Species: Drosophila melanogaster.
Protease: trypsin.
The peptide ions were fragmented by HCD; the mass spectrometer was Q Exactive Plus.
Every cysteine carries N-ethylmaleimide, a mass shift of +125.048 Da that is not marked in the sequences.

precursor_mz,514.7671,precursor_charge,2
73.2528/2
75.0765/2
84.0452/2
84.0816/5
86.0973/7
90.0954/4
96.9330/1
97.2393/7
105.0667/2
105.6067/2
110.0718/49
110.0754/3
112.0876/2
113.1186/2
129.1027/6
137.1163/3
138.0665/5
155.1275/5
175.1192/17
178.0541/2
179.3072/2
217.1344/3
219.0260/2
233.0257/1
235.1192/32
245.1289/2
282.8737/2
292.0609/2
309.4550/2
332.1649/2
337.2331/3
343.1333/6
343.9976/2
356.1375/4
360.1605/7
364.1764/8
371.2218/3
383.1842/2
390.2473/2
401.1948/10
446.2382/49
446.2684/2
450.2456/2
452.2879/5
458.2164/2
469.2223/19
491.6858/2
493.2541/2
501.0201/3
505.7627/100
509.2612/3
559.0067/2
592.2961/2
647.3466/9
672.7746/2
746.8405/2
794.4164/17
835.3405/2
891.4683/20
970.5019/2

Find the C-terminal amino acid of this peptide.
Arginine, R.

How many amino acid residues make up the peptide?
Residue count: 8.

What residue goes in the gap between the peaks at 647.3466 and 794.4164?
The observed gap, 147.0698, agrees with the residue mass of phenylalanine (F), 147.0684.

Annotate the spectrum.
175.1192 [y1 +R]; 390.2473 [y3 +SK]; 647.3466 [y5 +QE]; 794.4164 [y6 +F]; 891.4683 [y7 +P]; 446.2382 [y7^2+]; 235.1192 [b2 +HP]; 364.1764 [b3-H2O]; 505.7627 [prec-H2O^2+]; 217.1344 [PF-CO internal]; 245.1289 [PF internal]; 84.0452 [immonium E-H2O]; 84.0816 [immonium K-NH3]; 110.0718 [immonium H]; 112.0876 [immonium R-NH3]

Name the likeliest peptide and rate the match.
HPFQESKR
ID confidence: high, 95%
Alternatives: nothing close

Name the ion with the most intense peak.
What appears at m/z 505.7627 is prec-H2O^2+, namely the whole peptide after loss of water.

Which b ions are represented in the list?
b2.

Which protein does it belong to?
Nicotinate phosphoribosyltransferase (Naprt, Q9VQX4), residues 467 to 474.